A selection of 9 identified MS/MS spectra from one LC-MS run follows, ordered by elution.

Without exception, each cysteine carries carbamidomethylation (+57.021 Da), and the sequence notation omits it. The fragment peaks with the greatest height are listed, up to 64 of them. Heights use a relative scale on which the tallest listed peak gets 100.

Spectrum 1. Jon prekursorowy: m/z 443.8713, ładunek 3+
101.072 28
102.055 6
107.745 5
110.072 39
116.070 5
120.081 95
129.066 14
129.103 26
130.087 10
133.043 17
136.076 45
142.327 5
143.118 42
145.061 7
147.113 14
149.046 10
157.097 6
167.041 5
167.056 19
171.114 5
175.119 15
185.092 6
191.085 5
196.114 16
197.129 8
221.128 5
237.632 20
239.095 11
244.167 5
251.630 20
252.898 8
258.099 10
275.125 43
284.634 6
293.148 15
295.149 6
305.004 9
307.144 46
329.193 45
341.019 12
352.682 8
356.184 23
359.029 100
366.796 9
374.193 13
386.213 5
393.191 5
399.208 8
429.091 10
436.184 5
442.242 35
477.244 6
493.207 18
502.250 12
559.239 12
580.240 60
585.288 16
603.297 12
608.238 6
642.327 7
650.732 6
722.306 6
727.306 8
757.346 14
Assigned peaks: 147.113 = y1+ +K, 307.144 = y2+ +C, 436.184 = y3+ +E, 493.207 = y4+ +G, 580.240 = y5+ +S, 727.306 = y6+ +F, 275.125 = b2+ +HH, 374.193 = b3+ +V, 502.250 = b4+ +Q, 251.630 = b4++, 603.297 = b5+ +T, 129.103 = y1-H2O+, 130.087 = y1-NH3+, 356.184 = b3-H2O+, 585.288 = b5-H2O+, 293.148 = b5-H2O++, 145.061 = internal-SG, 101.072 = imm. Q, 102.055 = imm. E, 110.072 = imm. H, 120.081 = imm. F, 133.043 = imm. C(cam)
Best candidate: HHVQTFSGECK
Est. probability: 0.99
Next best: none in contention

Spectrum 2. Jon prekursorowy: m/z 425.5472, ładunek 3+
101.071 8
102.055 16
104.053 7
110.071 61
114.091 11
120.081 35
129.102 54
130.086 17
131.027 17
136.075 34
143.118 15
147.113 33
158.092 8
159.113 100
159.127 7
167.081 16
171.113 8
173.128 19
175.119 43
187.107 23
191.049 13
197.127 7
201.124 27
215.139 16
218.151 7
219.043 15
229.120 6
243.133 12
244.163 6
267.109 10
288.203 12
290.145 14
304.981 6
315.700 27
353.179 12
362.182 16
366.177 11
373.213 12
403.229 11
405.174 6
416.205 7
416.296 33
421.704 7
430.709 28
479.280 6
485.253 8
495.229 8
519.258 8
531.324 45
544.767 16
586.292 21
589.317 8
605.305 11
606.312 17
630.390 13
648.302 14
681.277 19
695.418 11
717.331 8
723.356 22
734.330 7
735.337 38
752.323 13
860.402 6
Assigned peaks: 175.119 = y1+ +R, 485.253 = y3+ +FY, 243.133 = y3++, 586.292 = y4+ +T, 723.356 = y5+ +H, 362.182 = y5++, 860.402 = y6+ +H, 430.709 = y6++, 495.229 = y7++ +E, 544.767 = y8++ +V, 187.107 = b2+ +SV, 158.092 = y1-NH3+, 353.179 = y5-H2O++, 421.704 = y6-H2O++, 159.113 = a2+, 366.177 = internal-VEH, 102.055 = imm. E, 110.071 = imm. H, 120.081 = imm. F, 136.075 = imm. Y
Best candidate: SVVEHHTFYR
Est. probability: 0.99
Next best: none in contention

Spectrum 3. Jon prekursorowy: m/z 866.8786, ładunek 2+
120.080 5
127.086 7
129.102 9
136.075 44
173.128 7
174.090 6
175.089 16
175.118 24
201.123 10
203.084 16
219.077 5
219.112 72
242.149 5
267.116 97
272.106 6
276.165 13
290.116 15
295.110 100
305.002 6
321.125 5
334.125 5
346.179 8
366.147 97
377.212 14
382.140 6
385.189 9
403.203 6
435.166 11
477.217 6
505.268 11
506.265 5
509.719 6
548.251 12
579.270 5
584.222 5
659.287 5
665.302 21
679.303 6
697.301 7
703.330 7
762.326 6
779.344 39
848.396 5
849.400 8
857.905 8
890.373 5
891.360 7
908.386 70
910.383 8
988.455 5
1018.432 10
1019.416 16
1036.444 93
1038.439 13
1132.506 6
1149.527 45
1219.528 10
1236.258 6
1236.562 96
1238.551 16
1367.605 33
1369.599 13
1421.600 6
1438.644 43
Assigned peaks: 175.118 = y1+ +R, 276.165 = y2+ +T, 377.212 = y3+ +T, 505.268 = y4+ +Q, 665.302 = y5+ +C, 779.344 = y6+ +N, 908.386 = y7+ +E, 1036.444 = y8+ +Q, 1149.527 = y9+ +L, 1236.562 = y10+ +S, 1367.605 = y11+ +M, 1438.644 = y12+ +A, 295.110 = b2+ +YM, 366.147 = b3+ +A, 584.222 = b5+ +MS, 697.301 = b6+ +L, 890.373 = y7-H2O+, 891.360 = y7-NH3+, 1018.432 = y8-H2O+, 1019.416 = y8-NH3+, 509.719 = y8-H2O++, 1132.506 = y9-NH3+, 1219.528 = y10-NH3+, 1421.600 = y12-NH3+, 267.116 = a2+, 173.128 = internal-SL-CO, 175.089 = internal-MA-CO, 201.123 = internal-SL, 203.084 = internal-MA, 219.077 = internal-MS, 242.149 = internal-LQ, 272.106 = internal-AMS-H2O, 290.116 = internal-AMS, 334.125 = internal-MAM, 403.203 = internal-AMSL, 136.075 = imm. Y
Best candidate: YMAMSLQENCQTTR
Est. probability: 0.99
Next best: none in contention

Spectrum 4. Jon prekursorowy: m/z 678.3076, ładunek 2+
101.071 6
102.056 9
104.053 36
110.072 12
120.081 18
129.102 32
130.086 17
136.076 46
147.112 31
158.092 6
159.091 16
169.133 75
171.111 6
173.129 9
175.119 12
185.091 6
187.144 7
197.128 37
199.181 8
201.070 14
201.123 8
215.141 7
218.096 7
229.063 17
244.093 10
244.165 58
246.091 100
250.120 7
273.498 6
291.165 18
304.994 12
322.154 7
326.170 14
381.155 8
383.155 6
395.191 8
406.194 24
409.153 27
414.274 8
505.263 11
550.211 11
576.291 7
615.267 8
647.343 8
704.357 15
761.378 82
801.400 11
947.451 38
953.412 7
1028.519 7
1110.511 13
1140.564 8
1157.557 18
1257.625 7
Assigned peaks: 147.112 = y1+ +K, 291.165 = y3+ +SG, 406.194 = y4+ +D, 505.263 = y5+ +V, 576.291 = y6+ +A, 647.343 = y7+ +A, 704.357 = y8+ +G, 761.378 = y9+ +G, 947.451 = y10+ +W, 1110.511 = y11+ +Y, 246.091 = b2+ +MN, 409.153 = b3+ +Y, 129.102 = y1-H2O+, 130.086 = y1-NH3+, 229.063 = b2-NH3+, 218.096 = a2+, 381.155 = a3+, 171.111 = internal-AV, 104.053 = imm. M, 136.076 = imm. Y, 159.091 = imm. W
Best candidate: MNYWGGAAVDSGK
Est. probability: 0.99
Next best: none in contention

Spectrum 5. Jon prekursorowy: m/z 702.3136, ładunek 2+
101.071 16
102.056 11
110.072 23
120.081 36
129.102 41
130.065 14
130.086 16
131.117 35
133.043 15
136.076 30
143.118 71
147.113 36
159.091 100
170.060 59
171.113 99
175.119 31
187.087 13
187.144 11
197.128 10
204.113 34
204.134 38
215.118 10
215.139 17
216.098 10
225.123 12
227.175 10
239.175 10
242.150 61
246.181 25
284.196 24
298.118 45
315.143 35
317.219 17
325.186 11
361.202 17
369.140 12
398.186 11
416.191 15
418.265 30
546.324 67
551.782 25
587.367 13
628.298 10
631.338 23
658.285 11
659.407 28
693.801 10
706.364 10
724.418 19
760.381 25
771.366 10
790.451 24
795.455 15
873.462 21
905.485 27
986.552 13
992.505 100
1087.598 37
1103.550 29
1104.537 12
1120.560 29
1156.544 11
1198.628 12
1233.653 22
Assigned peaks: 175.119 = y1+ +R, 361.202 = y2+ +W, 587.367 = y4+ +LI, 724.418 = y5+ +H, 795.455 = y6+ +A, 1156.544 = y9+ +DDM, 133.043 = a1+, 693.801 = parent-NH3++, 110.072 = imm. H, 159.091 = imm. W
Best candidate: CSDDMAHLIWR
Est. probability: 0.90
Next best: none in contention

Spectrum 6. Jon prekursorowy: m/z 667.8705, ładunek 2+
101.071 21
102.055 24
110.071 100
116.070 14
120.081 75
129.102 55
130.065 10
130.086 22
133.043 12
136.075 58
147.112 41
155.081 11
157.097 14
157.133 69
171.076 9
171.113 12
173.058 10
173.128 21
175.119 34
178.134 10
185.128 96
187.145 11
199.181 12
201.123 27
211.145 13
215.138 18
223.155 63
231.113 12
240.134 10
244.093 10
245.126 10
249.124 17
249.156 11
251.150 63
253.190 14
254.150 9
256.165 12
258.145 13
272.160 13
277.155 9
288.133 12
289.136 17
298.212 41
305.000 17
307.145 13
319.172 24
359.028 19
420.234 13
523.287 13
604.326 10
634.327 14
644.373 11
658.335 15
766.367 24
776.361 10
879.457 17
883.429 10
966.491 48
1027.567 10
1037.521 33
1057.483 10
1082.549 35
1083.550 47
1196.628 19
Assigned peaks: 147.112 = y1+ +K, 523.287 = y4+ +TQF, 766.367 = y6+ +DQ, 879.457 = y7+ +I, 966.491 = y8+ +S, 1037.521 = y9+ +A, 185.128 = b2+ +AL, 298.212 = b3+ +L, 129.102 = y1-H2O+, 130.086 = y1-NH3+, 277.155 = y2-NH3+, 157.133 = a2+, 254.150 = internal-LAS-H2O, 272.160 = internal-LAS, 101.071 = imm. Q, 120.081 = imm. F
Best candidate: ALLASIDQTQFK
Est. probability: 0.99
Next best: none in contention

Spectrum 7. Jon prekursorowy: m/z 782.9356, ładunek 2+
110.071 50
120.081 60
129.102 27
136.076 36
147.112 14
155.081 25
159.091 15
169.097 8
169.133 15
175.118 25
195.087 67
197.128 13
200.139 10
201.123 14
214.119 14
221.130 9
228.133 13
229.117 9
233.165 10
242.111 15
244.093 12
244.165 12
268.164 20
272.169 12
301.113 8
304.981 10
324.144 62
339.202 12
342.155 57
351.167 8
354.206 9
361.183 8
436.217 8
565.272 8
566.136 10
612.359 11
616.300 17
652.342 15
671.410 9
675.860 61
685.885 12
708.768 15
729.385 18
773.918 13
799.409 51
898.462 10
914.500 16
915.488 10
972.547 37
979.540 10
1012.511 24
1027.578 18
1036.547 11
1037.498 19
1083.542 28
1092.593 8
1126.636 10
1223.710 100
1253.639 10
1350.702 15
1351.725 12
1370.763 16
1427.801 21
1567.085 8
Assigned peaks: 175.118 = y1+ +R, 671.410 = y6+, 914.500 = y8+ +NE, 1027.578 = y9+ +L, 1126.636 = y10+ +V, 1223.710 = y11+ +P, 612.359 = y11++, 1370.763 = y12+ +F, 685.885 = y12++, 1427.801 = y13+ +G, 195.087 = b2+ +HG, 342.155 = b3+ +F, 324.144 = b3-H2O+, 773.918 = parent-H2O++, 169.133 = internal-PV-CO, 197.128 = internal-PV, 200.139 = internal-LN-CO, 201.123 = internal-EV-CO, 228.133 = internal-LN, 229.117 = internal-EV, 244.093 = internal-NE, 110.071 = imm. H, 120.081 = imm. F
Best candidate: HGFPVLNEVAQVVR
Est. probability: 0.99
Next best: none in contention

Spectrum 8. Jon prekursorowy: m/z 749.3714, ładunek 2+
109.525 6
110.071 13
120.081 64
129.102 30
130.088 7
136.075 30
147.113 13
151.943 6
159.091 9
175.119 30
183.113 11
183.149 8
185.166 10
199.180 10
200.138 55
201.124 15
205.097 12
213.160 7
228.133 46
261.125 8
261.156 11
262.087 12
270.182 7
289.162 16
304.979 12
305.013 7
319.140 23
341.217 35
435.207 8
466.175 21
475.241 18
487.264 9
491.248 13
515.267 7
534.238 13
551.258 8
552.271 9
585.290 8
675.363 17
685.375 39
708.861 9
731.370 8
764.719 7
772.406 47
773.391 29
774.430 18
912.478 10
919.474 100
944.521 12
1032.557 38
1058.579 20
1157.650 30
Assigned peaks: 175.119 = y1+ +R, 289.162 = y2+ +N, 475.241 = y3+ +W, 685.375 = y5+ +PI, 772.406 = y6+ +S, 919.474 = y7+ +F, 1032.557 = y8+ +I, 205.097 = b2+ +FG, 319.140 = b3+ +N, 466.175 = b4+ +M[+15.9949], 261.125 = internal-M[+15.9949]I, 262.087 = internal-NM[+15.9949], 120.081 = imm. F, 159.091 = imm. W
Best candidate: FGNM[+15.9949]IFSPIWNR
Est. probability: 0.99
Next best: none in contention

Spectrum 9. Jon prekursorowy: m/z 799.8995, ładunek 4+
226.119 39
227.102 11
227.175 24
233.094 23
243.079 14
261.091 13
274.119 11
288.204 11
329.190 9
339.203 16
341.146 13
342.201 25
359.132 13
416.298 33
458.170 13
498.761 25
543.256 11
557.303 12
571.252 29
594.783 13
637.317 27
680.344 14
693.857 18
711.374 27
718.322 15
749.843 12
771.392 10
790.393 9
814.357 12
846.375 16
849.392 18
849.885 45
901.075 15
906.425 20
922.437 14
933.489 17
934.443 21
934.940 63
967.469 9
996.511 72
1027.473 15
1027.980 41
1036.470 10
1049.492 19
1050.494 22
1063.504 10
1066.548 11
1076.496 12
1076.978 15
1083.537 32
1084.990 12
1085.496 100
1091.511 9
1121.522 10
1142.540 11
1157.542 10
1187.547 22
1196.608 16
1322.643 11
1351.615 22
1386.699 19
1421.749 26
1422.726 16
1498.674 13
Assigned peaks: 557.303 = y5+, 771.392 = y7+ +DV, 996.511 = y9+ +PQ, 498.761 = y9++, 1083.537 = y10+ +S, 1196.608 = y11+ +L, 1421.749 = y13+ +PQ, 711.374 = y13++, 261.091 = b2+ +EM, 1322.643 = b11+, 243.079 = b2-H2O+, 233.094 = a2+, 339.203 = internal-LPQ, 341.146 = internal-PNE
Best candidate: EMEPLGWIHTQPNELPQLSPQDVTTHAK
Est. probability: 0.90
Next best: none in contention

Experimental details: Proteins were cut into peptides with trypsin. MS/MS on Q Exactive HF-X, fragmentation by HCD.